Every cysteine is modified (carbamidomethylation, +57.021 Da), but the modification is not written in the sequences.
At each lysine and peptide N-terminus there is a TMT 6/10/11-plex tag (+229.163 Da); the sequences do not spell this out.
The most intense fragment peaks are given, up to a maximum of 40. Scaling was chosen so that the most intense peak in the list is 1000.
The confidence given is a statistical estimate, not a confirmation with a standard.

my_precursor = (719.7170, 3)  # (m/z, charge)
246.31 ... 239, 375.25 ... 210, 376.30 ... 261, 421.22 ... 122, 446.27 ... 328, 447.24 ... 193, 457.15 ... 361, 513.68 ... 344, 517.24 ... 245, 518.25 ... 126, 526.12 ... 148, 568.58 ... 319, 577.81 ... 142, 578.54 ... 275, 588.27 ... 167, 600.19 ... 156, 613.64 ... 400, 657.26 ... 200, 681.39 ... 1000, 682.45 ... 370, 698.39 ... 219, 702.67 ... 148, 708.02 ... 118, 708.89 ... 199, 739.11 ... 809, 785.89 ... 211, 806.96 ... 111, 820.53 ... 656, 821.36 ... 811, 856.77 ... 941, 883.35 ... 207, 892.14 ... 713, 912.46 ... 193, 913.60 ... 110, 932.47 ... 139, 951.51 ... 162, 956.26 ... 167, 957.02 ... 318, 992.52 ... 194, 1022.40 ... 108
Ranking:
1. GLPALPPLFAMGYHQCR (confidence 0.75)
2. something else (confidence 0.25)
Interpreted peaks: b_4+ or b_9++ at 568.58; y_4+ at 600.19; b_5+ at 681.39; b_5+ isotope at 682.45; b_12++ at 698.39; y_12++ at 739.11; y_6+ at 820.53; b_15++ at 912.46; y_7+ at 951.51; y_8+ at 1022.40

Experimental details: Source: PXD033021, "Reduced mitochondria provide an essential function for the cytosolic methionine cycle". Species sampled: Paratrimastix pyriformis. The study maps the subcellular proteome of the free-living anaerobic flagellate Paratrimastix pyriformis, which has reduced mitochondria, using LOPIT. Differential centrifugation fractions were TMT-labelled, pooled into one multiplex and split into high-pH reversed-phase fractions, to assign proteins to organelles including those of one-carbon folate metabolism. The digesting enzyme was trypsin. Instrument = Orbitrap Fusion; fragmentation = CID. Low-resolution MS/MS; allow 0.5 m/z on fragment masses.